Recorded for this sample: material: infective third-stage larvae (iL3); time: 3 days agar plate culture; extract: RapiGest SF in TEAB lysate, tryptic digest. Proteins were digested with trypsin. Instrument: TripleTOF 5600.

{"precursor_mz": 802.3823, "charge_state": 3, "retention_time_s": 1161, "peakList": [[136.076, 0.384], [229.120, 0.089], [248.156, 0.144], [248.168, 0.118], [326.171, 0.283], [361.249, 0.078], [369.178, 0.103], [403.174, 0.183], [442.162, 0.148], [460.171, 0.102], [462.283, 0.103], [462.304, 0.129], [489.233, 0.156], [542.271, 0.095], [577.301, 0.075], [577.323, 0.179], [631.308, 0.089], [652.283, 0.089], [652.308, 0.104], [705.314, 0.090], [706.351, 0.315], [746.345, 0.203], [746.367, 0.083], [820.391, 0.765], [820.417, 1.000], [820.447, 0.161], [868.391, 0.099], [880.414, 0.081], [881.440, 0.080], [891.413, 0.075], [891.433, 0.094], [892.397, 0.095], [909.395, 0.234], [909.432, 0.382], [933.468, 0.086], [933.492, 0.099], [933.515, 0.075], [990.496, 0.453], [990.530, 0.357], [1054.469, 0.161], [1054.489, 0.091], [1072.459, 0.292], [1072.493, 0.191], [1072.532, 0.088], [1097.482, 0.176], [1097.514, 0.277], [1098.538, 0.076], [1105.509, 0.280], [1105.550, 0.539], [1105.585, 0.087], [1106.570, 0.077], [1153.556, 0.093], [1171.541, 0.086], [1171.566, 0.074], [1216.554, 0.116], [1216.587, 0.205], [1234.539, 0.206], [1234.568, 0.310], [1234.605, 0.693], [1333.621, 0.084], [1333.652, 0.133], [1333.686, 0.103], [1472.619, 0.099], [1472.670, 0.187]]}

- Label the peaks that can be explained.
  y(7) at 820.417; y(10) at 1105.550; y(9) at 990.496; imm. Y at 136.076; y(6) at 706.351; y(11) at 1234.568; internal PID at 326.171; b(6) at 746.345; b(8) at 1072.493; b(3)-H2O at 403.174; y(5) at 577.323; b(8)-H2O at 1054.469; internal PIDY at 489.233; internal DYY at 442.162; y(2) at 248.156; y(12) at 1333.652; y(11)-H2O at 1216.554; internal NEDT at 460.171; y(8) at 933.492; b(12) at 1472.619; b(9)-H2O at 1153.556; b(9) at 1171.541; y(3) at 361.249; b(7)-H2O at 891.413

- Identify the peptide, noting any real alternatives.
  WSFPIDYYVEDGINEDTITK
Confidence: confident, 99%

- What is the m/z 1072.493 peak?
  Peak m/z 1072.493 -> b(8): the first 8 residues (WSFPIDYY), charge 1+.

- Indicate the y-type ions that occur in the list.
  y2, y3, y5, y6, y7, y8, y9, y10, y11 and y12.

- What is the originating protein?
  Metalloendopeptidase (A0AAF5DCX8), residues 1750 to 1769 (not unique: other genes encoding it, 3).

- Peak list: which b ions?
  b6, b8, b9 and b12.